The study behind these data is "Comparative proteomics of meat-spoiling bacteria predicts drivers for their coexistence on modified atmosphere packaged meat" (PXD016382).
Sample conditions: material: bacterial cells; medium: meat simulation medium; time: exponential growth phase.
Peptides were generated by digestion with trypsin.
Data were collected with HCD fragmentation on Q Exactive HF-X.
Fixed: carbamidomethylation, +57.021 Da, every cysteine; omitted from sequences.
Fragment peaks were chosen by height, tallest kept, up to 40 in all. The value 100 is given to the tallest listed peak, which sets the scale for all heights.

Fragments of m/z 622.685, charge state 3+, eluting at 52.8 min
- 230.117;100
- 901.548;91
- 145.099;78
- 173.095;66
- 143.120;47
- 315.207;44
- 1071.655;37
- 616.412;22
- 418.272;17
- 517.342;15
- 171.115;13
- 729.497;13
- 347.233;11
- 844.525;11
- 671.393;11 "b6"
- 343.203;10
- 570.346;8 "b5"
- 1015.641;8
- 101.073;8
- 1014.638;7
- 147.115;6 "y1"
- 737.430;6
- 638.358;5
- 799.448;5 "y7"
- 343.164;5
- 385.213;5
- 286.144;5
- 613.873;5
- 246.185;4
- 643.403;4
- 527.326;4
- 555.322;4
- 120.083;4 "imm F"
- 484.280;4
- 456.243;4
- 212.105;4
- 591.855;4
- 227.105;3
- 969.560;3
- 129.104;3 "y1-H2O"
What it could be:
1) RIVSNTPEGLTYLAFGK (fairly high, 90%)
Modified residues: none
Molecular formula: C85H136N22O25
Theoretical neutral mass: 1865.0047 Da
Backbone bonds with an ion: 4 of 16
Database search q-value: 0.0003
Taxon: Brochothrix thermosphacta
Residues the ladder does not order: R1-N5, P7-L10, T11-G16